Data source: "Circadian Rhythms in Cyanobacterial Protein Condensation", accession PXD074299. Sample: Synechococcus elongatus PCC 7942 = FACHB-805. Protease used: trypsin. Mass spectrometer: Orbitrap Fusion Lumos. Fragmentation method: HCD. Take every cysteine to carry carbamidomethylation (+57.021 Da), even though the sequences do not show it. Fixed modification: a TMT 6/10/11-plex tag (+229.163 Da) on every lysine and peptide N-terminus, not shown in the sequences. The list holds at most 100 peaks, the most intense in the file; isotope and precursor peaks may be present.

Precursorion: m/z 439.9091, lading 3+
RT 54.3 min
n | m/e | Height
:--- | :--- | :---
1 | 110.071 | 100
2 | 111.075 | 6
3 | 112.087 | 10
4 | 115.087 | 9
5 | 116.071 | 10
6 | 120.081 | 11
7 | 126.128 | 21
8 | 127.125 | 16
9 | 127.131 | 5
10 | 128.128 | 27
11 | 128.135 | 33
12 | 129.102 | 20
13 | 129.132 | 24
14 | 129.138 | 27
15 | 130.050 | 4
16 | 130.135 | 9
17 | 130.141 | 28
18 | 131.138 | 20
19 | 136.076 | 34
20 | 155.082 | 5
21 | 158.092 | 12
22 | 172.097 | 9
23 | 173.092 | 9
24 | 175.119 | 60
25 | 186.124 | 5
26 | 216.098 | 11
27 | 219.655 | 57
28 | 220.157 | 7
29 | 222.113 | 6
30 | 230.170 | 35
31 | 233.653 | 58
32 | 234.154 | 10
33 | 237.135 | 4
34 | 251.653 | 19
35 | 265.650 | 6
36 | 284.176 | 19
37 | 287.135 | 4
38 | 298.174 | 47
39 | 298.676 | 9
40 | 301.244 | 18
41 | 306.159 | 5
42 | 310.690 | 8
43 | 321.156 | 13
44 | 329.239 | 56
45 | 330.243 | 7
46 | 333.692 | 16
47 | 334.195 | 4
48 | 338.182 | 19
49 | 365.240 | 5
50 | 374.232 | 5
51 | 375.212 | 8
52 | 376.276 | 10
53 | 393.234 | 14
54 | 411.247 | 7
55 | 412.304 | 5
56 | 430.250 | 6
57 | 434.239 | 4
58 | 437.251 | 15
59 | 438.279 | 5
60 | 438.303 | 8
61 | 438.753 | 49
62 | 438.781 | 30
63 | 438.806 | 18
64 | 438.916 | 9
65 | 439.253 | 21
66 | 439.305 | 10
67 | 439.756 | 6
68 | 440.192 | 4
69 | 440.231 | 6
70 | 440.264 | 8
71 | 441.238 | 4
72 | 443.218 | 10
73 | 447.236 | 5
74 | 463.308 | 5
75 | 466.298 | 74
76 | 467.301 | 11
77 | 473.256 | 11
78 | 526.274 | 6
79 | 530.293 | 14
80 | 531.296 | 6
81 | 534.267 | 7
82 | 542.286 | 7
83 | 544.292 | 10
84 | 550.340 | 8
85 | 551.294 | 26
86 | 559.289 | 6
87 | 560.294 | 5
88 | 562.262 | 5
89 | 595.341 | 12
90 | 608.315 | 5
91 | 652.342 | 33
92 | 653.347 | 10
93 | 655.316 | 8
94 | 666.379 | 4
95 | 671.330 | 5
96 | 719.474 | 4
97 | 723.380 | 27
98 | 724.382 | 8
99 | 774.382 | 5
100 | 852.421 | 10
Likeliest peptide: VHEATNVYR
Confidence: 99%
Modifications: only the fixed ones
Chemical formula: C55[13C]4H93N16[15N]O17
Cleavages seen: 8 of 8
Species: Synechococcus elongatus
Annotated peaks: immonium H = 110.071, immonium H isotope = 111.075, immonium R-NH3 = 112.087, reporter ion = 126.128, reporter ion = 127.125, reporter ion = 127.131, reporter ion = 128.128, reporter ion = 128.135, reporter ion = 129.132, reporter ion = 129.138, reporter ion = 130.135, reporter ion = 130.141, reporter ion = 131.138, immonium Y = 136.076, internal AT-H2O = 155.082, y1-NH3 = 158.092, internal AT = 173.092, y1 = 175.119, internal TN = 216.098, intact tag = 230.170, b2++ = 233.653, b2++ isotope = 234.154, internal ATN = 287.135, b3++ = 298.174, b3++ isotope = 298.676, a1 = 301.244, y2-NH3 = 321.156, b1 = 329.239, b1 isotope = 330.243, b4++ = 333.692, b4++ isotope = 334.195, y2 = 338.182, b5-H2O++ = 375.212, y3 = 437.251, a2 = 438.303, b2 = 466.298, b2 isotope = 467.301, y4-NH3 = 534.267, y4 = 551.294, b3 = 595.341, y5 = 652.342, y5 isotope = 653.347, b4 = 666.379, y6 = 723.380, y6 isotope = 724.382, y7 = 852.421